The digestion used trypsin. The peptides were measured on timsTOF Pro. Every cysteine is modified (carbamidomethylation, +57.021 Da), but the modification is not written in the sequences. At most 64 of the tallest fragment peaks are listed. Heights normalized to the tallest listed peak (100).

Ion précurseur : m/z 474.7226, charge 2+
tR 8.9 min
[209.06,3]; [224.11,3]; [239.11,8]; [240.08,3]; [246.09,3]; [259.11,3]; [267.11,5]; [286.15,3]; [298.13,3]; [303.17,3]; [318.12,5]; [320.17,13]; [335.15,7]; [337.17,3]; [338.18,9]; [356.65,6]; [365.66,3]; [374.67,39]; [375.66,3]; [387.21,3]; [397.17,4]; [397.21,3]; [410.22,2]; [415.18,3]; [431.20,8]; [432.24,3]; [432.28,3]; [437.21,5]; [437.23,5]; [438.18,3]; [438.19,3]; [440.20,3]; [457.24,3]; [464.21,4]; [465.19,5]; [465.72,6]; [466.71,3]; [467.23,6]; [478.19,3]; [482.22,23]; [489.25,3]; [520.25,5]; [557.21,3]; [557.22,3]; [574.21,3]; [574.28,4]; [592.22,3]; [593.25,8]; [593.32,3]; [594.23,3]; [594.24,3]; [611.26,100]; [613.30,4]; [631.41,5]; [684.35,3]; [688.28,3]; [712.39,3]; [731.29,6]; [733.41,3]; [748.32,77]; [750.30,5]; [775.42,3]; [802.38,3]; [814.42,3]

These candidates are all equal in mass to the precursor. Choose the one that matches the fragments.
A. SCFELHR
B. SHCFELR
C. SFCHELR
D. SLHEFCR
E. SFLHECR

Candidate D, SLHEFCR. Matches (b and y ions) = 1 for A, 1 for B, 1 for C, 8 for D and 2 for E.

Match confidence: 0.98
Ions assigned: 318.12 y_2-NH3, 320.17 b_3-H2O, 335.15 y_2, 338.18 b_3, 365.66 y_5-H2O++, 374.67 y_5++, 431.20 y_6++, 465.19 y_3-NH3, 465.72 precursor-H2O++, 467.23 b_4, 482.22 y_3, 574.21 HEFC internal, 593.25 y_4-H2O, 594.23 y_4-NH3, 611.26 y_4, 731.29 y_5-NH3, 748.32 y_5